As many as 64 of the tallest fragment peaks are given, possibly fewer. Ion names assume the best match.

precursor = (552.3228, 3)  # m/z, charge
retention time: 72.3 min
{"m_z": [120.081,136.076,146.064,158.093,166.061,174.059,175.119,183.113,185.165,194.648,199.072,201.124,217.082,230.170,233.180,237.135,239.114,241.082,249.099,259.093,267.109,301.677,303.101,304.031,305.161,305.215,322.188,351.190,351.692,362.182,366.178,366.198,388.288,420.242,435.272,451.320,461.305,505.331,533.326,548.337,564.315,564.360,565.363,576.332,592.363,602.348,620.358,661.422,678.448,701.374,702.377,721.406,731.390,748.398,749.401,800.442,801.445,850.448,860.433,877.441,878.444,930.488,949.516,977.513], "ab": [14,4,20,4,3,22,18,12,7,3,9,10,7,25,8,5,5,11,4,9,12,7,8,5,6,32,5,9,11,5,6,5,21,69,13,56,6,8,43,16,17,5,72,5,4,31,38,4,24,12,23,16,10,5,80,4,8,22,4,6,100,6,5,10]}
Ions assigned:
- y1 +K[TMTpro], 451.320
- y2 +N, 565.363
- y3 +L, 678.448
- b1 +[TMTpro]-D, 420.242
- b2 +I, 533.326
- b3 +S, 620.358
- b4 +E, 749.401
- b5 +E, 878.444
- b6 +V, 977.513
- y2-NH3, 548.337
- y3-NH3, 661.422
- b3-H2O, 602.348
- b4-H2O, 731.390
- b5-H2O, 860.433
- a2, 505.331
- a3, 592.363
- a4, 721.406
- a5, 850.448
- a6, 949.516
- internal IS-H2O, 183.113
- internal SE-H2O, 199.072
- internal IS, 201.124
- internal SE, 217.082
- internal EE-H2O, 241.082
- internal EE, 259.093
- cleaved tag, 305.215
Best hit: [TMTpro]-DISEEVLNK[TMTpro]
Estimated probability: 99%
Elemental formula: C60[13C]14H125N13[15N]4O24
Matched intensity: 67%
Bond coverage: 8 of 8
Precursor neutral mass: 1653.947 Da
Residues whose order the peaks leave open: none

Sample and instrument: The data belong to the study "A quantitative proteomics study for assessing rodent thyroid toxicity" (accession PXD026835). Sample: Rattus norvegicus. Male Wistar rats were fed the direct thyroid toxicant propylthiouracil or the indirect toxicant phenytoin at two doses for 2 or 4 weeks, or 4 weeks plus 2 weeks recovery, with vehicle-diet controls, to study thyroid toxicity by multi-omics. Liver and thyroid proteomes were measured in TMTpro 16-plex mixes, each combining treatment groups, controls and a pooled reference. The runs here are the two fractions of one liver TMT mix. Proteins were subjected to digestion with trypsin. The fragmentation method was HCD, and the measurements were made on Q Exactive HF.